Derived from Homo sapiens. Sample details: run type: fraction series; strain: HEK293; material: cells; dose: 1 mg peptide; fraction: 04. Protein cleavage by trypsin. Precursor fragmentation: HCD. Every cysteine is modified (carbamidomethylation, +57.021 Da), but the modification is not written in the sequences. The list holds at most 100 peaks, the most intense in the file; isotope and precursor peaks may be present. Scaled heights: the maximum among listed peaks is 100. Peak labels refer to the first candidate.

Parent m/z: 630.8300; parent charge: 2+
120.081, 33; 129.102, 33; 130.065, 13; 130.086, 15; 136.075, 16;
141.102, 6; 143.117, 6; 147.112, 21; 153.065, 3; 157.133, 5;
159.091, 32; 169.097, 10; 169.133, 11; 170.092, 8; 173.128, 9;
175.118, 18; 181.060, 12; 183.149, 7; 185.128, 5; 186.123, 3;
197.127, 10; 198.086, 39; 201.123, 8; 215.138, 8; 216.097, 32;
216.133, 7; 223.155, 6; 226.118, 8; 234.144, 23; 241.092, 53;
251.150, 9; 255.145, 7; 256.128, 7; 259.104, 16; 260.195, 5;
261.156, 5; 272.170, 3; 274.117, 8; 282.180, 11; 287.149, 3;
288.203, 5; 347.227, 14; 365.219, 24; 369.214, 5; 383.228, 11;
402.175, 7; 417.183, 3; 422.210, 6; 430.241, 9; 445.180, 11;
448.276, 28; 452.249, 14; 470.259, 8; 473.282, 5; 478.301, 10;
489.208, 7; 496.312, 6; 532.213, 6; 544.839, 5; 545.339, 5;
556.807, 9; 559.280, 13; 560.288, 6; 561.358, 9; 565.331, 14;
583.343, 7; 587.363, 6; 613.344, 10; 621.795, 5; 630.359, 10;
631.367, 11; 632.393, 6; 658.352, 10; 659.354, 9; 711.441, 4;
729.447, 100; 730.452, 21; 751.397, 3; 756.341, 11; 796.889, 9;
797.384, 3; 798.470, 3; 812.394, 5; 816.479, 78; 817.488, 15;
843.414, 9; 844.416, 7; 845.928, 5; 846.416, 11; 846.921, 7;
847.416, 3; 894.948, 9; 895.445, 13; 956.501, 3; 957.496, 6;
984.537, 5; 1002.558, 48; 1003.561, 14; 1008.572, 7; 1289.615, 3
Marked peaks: 147.112 (y1 +K) | 234.144 (y2 +S) | 347.227 (y3 +I) | 448.276 (y4 +T) | 561.358 (y5 +L) | 729.447 (y7 +PA) | 816.479 (y8 +S) | 1002.558 (y9 +W) | 259.104 (b2 +[Carbamyl]-SQ) | 445.180 (b3 +W) | 532.213 (b4 +S) | 129.102 (y1-H2O) | 130.086 (y1-NH3) | 216.133 (y2-H2O) | 711.441 (y7-H2O) | 798.470 (y8-H2O) | 556.807 (y10-H2O^2+) | 241.092 (b2-H2O) | 417.183 (a3) | 141.102 (internal PA-CO) | 157.133 (internal AL-CO) | 169.097 (internal PA) | 173.128 (internal IS-CO) | 185.128 (internal AL) | 197.127 (internal LT-H2O) | 201.123 (internal IS) | 215.138 (internal LT) | 256.128 (internal SPA) | 274.117 (internal WS) | 282.180 (internal PAL) | 369.214 (internal SPAL) | 383.228 (internal PALT) | 402.175 (internal QWS) | 496.312 (internal PALTI) | 583.343 (internal PALTIS) | 159.091 (immonium W) | 730.452 (y7 isotope) | 817.488 (y8 isotope) | 1003.561 (y9 isotope)
Top hit: [Carbamyl]-SQWSPALTISK [near certain]
Calculated mass: 1259.6510 Da | Residues the ladder does not order: S1-Q2, P5-A6